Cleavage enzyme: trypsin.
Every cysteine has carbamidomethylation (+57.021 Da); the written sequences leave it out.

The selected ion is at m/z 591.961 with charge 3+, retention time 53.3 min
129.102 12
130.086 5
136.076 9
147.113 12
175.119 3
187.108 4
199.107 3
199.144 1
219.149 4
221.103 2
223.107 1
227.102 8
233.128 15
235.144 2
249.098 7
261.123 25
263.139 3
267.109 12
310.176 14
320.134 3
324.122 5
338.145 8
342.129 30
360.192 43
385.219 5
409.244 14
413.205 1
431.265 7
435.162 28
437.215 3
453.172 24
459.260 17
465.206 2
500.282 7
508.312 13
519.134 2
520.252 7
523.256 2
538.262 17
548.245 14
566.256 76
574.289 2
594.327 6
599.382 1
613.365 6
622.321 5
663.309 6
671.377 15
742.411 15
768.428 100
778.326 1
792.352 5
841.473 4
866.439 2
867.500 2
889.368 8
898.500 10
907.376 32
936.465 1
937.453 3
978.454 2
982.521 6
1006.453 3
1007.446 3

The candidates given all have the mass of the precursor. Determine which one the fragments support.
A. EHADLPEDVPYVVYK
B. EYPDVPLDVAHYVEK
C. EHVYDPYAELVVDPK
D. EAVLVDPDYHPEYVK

Pick A, EHADLPEDVPYVVYK. How many b and y ions match? 16 for A, 1 for B, 2 for C and 2 for D.

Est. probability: 99%
Peak labels: 129.102 is y1-H2O, 130.086 is y1-NH3, 136.076 is Imm-Y, 147.113 is y1, 199.107 is int. PE-CO, 199.144 is int. VV, 227.102 is int. PE, 233.128 is int. PY-CO, 235.144 is int. YV-CO, 249.098 is b2-H2O, 261.123 is int. PY, 263.139 is int. YV, 267.109 is b2, 310.176 is y2, 320.134 is b3-H2O, 338.145 is b3, 342.129 is int. PED, 360.192 is int. VPY, 409.244 is y3, 435.162 is b4-H2O, 437.215 is int. HADL, 453.172 is b4, 459.260 is int. VPYV, 508.312 is y4, 538.262 is a5, 548.245 is b5-H2O, 566.256 is b5, 622.321 is int. PYVVY, 663.309 is b6, 671.377 is y5, 768.428 is y6, 792.352 is b7, 867.500 is y7, 889.368 is b8-H2O, 907.376 is b8, 978.454 is a9, 982.521 is y8, 1006.453 is b9